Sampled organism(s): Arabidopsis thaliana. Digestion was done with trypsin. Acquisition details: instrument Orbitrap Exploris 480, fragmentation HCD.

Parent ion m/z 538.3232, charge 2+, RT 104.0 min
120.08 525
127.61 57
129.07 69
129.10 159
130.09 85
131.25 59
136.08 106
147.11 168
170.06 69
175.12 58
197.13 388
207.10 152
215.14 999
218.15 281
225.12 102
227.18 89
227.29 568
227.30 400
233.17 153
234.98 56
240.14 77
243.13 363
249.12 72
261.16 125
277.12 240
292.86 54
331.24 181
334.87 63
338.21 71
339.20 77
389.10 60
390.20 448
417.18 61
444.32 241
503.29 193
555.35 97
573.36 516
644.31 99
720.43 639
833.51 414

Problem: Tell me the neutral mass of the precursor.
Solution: (m/z − 1.00728) × 2 = 1074.632 Da.

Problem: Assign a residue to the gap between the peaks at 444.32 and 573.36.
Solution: The residue mass of glutamate (E) is 129.04, which matches the gap of 129.04.

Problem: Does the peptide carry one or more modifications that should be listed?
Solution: No, nothing to report.

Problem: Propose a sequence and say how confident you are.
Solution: {"EILFELLAK": "99%"}

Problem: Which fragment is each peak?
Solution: 120.08: imm F; 129.10: y1-18; 130.09: y1-17; 147.11: y1; 215.14: a2; 218.15: y2; 225.12: b2-18; 227.18: IL internal; 233.17: LF-28 internal; 243.13: b2; 249.12: FE-28 internal; 261.16: LF internal; 277.12: FE internal; 331.24: y3; 338.21: b3-18; 390.20: LFE internal; 444.32: y4; 503.29: b4; 555.35: y5-18; 573.36: y5; 720.43: y6; 833.51: y7

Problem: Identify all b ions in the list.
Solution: b2 and b4.

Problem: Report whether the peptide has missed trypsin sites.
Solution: None present.

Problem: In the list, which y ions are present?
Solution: y1, y2, y3, y4, y5, y6 and y7.